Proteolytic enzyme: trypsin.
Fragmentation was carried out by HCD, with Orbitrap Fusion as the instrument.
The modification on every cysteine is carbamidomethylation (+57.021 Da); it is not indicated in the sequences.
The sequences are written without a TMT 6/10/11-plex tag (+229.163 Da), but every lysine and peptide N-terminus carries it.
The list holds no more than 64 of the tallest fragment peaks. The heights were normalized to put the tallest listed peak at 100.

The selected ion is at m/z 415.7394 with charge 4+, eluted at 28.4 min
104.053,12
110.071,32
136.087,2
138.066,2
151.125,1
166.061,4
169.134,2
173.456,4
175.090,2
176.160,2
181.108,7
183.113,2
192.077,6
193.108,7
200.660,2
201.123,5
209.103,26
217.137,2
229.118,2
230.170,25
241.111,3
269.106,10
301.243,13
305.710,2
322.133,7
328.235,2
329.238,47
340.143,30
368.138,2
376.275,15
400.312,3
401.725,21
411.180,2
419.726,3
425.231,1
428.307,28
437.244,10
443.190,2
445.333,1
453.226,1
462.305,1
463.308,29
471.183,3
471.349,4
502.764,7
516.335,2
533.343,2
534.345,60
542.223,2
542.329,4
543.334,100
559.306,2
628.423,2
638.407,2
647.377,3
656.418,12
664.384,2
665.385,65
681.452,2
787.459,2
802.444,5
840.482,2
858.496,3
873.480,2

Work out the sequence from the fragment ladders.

Precursor at m/z 415.7394 and 4+, hence neutral mass 1658.928 Da.

Reading the y ions from the C-terminus, with water plus a proton (19.018) as the start:
y1 376.275: +357.257 = K(+229.16)
y2 463.308: +87.033 = S
y3 534.345: +71.037 = A
y4 665.385: +131.040 = M
y5 802.444: +137.059 = H
y6 873.480: +71.036 = A
Remaining mass between the last y ion and MH+: 786.46 = an unassigned stretch

The b ladder begins at 1.007 (a proton) and is read from the N-terminus:
b1 329.238: +328.231 = V with the terminal +229.16
b2 428.307: +99.069 = V
b3 543.334: +115.027 = D
b4 656.418: +113.084 = L/I
b5 787.459: +131.041 = M
b6 858.496: +71.037 = A

The match is VVDLMAHMASK (calculated mass 1658.925 Da). These steps cannot tell L from I.

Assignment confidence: confident, 99%
Assigned peaks: 104.053 immonium M | 110.071 immonium H | 181.108 internal AH-CO | 201.123 internal DL-CO | 209.103 internal AH | 229.118 internal DL | 230.170 intact tag | 241.111 internal HM-CO | 269.106 internal HM | 301.243 a1 | 329.238 b1 | 340.143 internal MAH | 376.275 y1 | 400.312 a2 | 401.725 y5^2 | 411.180 internal AHMA | 428.307 b2 | 437.244 y6^2 | 453.226 internal LMAH | 463.308 y2 | 471.183 internal MAHM | 502.764 y7^2 | 516.335 y3-H2O | 534.345 y3 | 543.334 b3 | 559.306 y8^2 | 628.423 a4 | 638.407 b4-H2O | 647.377 y4-H2O | 656.418 b4 | 665.385 y4 | 787.459 b5 | 802.444 y5 | 840.482 b6-H2O | 858.496 b6 | 873.480 y6